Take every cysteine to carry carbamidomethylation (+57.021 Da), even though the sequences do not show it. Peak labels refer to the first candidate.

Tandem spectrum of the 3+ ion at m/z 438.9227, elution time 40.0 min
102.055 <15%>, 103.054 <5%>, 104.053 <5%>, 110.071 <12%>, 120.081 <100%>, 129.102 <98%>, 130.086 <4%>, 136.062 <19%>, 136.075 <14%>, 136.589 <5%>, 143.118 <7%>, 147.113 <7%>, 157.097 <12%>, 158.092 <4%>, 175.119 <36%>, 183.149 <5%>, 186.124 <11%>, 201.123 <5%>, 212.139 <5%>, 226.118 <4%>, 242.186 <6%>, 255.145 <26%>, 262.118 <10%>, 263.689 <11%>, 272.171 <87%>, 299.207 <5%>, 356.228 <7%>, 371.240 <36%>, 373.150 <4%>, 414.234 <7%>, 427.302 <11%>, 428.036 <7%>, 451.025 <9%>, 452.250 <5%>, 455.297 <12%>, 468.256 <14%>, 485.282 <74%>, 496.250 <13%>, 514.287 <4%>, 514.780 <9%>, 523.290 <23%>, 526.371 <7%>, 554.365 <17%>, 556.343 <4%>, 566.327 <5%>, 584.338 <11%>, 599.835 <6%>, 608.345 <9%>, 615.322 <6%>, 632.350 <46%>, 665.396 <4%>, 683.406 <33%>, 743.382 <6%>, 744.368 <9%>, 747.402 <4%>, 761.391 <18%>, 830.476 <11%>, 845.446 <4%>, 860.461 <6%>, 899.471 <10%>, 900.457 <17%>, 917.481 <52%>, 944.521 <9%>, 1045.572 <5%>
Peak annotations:
mz,ion
102.055,imm(E)
120.081,imm(F)
129.102,a(2)
136.589,y(2)^2
157.097,b(2)
158.092,y(1)-NH3
175.119,y(1)
186.124,y(3)^2
242.186,a(3)
255.145,y(2)-NH3
262.118,int(FN)
272.171,y(2)
299.207,int(GLK)
356.228,int(GLKG)
371.240,y(3)
414.234,int(KGVE)
427.302,a(5)
455.297,b(5)
468.256,y(4)-NH3
485.282,y(4)
514.287,y(9)-H2O^2
514.780,y(9)-NH3^2
523.290,y(9)^2
526.371,a(6)
554.365,b(6)
599.835,y(11)-NH3^2
608.345,y(11)^2
615.322,y(5)-NH3
632.350,y(5)
665.396,b(7)-H2O
683.406,b(7)
743.382,y(6)-H2O
744.368,y(6)-NH3
761.391,y(6)
830.476,b(8)
860.461,y(7)
899.471,y(8)-H2O
900.457,y(8)-NH3
917.481,y(8)
944.521,b(9)
1045.572,y(9)
Ranked matches:
1. VGLKGVEFNVPR: 99%
PTMs: none
Molecular formula: C60H99N17O16
Theoretical neutral mass: 1313.7456 Da
Explained intensity: 84%
Precursor neutral mass: 1313.746 Da

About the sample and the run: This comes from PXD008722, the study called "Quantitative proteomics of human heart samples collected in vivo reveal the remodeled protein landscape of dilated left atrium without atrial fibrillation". organism=Homo sapiens. Recorded for this sample: material: right atrium biopsy; clinical group: mitral valve regurgitation; fraction: 4. Protease: trypsin. The spectra come from Q Exactive, and fragmentation was by HCD.